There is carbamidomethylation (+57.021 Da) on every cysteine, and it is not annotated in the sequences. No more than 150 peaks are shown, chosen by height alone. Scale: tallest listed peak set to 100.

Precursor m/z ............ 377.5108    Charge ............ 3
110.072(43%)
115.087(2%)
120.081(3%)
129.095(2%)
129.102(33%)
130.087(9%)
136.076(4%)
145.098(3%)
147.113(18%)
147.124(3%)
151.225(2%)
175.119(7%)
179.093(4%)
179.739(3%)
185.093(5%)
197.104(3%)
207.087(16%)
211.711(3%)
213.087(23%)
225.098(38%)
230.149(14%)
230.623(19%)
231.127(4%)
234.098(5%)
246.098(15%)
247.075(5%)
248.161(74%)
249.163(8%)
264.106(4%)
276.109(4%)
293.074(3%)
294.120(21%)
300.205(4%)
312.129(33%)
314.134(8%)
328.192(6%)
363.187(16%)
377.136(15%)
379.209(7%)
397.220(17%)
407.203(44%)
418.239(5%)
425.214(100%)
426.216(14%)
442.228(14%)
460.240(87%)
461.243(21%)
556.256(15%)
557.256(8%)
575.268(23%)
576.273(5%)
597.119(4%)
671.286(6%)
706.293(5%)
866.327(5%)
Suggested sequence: HSSLMDPDTK
Posterior probability: 0.99
Molecular formula: C46H75N13O18S; Calculated mass: 1129.5074 Da; Matched intensity: 86%; Cleavages seen: 8 of 9; From protein: Actin-related protein 2/3 complex subunit 3 (ARPC3, O15145); Measured neutral mass: 1129.511 Da; Order taken from the database: H1-S2
Interpreted peaks: 110.072 imm H; 129.102 y1-H2O; 130.087 y1-NH3; 147.113 y1; 185.093 DP-CO internal; 197.104 a2; 207.087 b2-H2O; 213.087 DP internal; 225.098 b2; 230.149 y2-H2O; 230.623 y4^2+; 231.127 y4^2+ 13C; 247.075 MD internal; 248.161 y2; 249.163 y2 13C; 294.120 b3-H2O; 312.129 b3; 314.134 PDT internal; 363.187 y3; 397.220 a4; 407.203 b4-H2O; 425.214 b4; 426.216 b4 13C; 442.228 y4-H2O; 460.240 y4; 461.243 y4 13C; 556.256 b5; 557.256 b5 13C; 575.268 y5; 576.273 y5 13C; 671.286 b6

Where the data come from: Source organism: Homo sapiens. The experiment used HCD for fragmentation.